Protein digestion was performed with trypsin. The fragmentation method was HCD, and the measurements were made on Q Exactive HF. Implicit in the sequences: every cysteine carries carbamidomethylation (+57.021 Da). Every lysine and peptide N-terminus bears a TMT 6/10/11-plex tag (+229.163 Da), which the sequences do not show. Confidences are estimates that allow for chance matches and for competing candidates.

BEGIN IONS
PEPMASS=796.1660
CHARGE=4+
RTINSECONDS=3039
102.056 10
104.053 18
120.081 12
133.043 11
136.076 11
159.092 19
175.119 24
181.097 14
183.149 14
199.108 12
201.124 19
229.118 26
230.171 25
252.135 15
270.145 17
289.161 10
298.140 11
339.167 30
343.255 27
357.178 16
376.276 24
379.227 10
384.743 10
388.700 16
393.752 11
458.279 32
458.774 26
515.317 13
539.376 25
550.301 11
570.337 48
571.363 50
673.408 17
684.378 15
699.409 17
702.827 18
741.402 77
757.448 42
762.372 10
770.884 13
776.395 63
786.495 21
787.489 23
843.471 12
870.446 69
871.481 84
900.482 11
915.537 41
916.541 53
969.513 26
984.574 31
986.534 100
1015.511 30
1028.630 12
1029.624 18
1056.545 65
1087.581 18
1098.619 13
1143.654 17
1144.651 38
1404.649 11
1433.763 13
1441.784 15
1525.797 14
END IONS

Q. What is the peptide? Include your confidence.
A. LDLWNLNNDTEVPTASISVEGNPALNR (secure, 99%)

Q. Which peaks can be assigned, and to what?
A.
102.056  Imm-E
159.092  Imm-W
175.119  y1+
230.171  intact tag
252.135  int. PTA-H2O
270.145  int. PTA
289.161  y2+
343.255  b1+
357.178  int. PTAS
458.279  b2+
570.337  y5+
571.363  b3+
684.378  y6+
741.402  y7+
757.448  b4+
870.446  y8+
871.481  b5+
969.513  y9+
984.574  b6+
1056.545  y10+
1098.619  b7+
1525.797  y15+

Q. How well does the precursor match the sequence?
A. The error is +3.0 ppm, given a calculated m/z of 796.1636.

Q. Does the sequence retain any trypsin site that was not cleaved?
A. Missed sites: 0.

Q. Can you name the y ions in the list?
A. y1, y2, y5, y6, y7, y8, y9, y10 and y15.